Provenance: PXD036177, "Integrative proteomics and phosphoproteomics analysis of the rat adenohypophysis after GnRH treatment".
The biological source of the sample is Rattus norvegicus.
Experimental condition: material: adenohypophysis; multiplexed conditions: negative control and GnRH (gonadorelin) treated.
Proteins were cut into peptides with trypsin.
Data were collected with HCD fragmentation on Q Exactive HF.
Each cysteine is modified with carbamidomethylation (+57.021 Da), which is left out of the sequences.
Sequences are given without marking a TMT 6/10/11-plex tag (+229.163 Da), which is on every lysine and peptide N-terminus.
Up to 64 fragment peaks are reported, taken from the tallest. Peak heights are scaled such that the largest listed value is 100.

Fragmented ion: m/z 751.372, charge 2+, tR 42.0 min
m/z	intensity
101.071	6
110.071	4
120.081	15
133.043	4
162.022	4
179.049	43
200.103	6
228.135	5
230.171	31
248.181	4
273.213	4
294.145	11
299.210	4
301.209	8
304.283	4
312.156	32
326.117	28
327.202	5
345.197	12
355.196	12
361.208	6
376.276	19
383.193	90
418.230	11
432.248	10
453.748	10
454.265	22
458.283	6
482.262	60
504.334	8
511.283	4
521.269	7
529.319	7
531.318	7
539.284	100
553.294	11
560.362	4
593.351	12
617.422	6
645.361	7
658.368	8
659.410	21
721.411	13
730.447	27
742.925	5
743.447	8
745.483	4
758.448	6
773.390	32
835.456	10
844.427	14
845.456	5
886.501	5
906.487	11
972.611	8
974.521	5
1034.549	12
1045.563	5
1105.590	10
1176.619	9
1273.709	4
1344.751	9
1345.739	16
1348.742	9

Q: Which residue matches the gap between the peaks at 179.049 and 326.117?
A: Gap: 147.068 | Match: phenylalanine (F) | Residue mass: 147.068

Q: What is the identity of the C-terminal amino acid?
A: Cysteine, symbol C.

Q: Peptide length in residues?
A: Peptide length = 11 residues.

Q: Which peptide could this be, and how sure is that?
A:
1) YSIQNAQAAFC (99%)

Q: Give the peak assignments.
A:
179.049: y1
230.171: cleaved tag
326.117: y2
120.081: imm. F
721.411: b4
593.351: b3
1034.549: b7
906.487: b6
1105.590: b8
835.456: b5
1176.619: b9
101.071: imm. Q
133.043: imm. C(cam)

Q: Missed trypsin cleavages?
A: Missed sites: 0.

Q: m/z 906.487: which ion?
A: Ion: b6. m/z: 906.487. Corresponds to the first 6 residues (YSIQNA), charge 1+.

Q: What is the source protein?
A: Somatotropin (Gh1, P01244), residues 68 to 78.

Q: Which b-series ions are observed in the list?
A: b3, b4, b5, b6, b7, b8 and b9.